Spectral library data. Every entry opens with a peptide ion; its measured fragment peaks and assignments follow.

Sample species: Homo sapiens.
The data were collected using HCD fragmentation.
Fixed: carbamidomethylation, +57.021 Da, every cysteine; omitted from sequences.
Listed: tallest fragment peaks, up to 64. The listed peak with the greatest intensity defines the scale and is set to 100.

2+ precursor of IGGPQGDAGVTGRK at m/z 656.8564
1) (101.072 : 22) Q immonium
2) (115.087 : 22)
3) (127.087 : 19) internal GP-CO
4) (129.103 : 26) y1-H2O
5) (130.087 : 12) y1-NH3
6) (143.119 : 14) a2
7) (147.113 : 26) y1
8) (155.082 : 16) internal GP
9) (171.113 : 27) b2
10) (172.108 : 12)
11) (175.120 : 8)
12) (185.165 : 10)
13) (204.135 : 8)
14) (212.104 : 12) internal GGP
15) (213.161 : 18)
16) (218.151 : 32)
17) (224.104 : 8)
18) (226.120 : 55) internal PQ
19) (228.135 : 12) b3
20) (229.132 : 15)
21) (283.141 : 17) internal GPQ
22) (317.220 : 24)
23) (333.189 : 8)
24) (340.163 : 21) internal GGPQ
25) (342.205 : 45)
26) (360.236 : 23) y3
27) (367.126 : 8)
28) (385.138 : 11)
29) (398.168 : 16) internal PQGD
30) (408.225 : 9)
31) (413.234 : 9)
32) (436.224 : 9) b5-NH3
33) (441.274 : 14)
34) (446.265 : 13)
35) (453.248 : 9) b5
36) (455.186 : 10)
37) (461.286 : 42) y4
38) (479.244 : 11)
39) (486.252 : 20) y10-NH3++
40) (489.282 : 10)
41) (512.311 : 8)
42) (525.773 : 23)
43) (534.782 : 9) y11-NH3++
44) (543.291 : 86) y11++
45) (560.329 : 13)
46) (562.796 : 8) y12-H2O++
47) (563.295 : 9) y12-H2O++ isotope
48) (571.802 : 87) y12++
49) (591.804 : 13) y13-NH3++
50) (600.312 : 81) y13++
51) (617.376 : 45) y6
52) (625.297 : 14) b7
53) (630.361 : 13)
54) (647.851 : 10) parent-H2O++
55) (648.348 : 18) parent-NH3++
56) (648.846 : 18) parent-NH3++ isotope
57) (688.413 : 90) y7
58) (732.366 : 16)
59) (803.441 : 31) y8
60) (843.436 : 8) y9-NH3
61) (860.462 : 100) y9
62) (971.496 : 11) y10-NH3
63) (988.519 : 22) y10
64) (1199.620 : 8) y13
Estimated confidence: 99%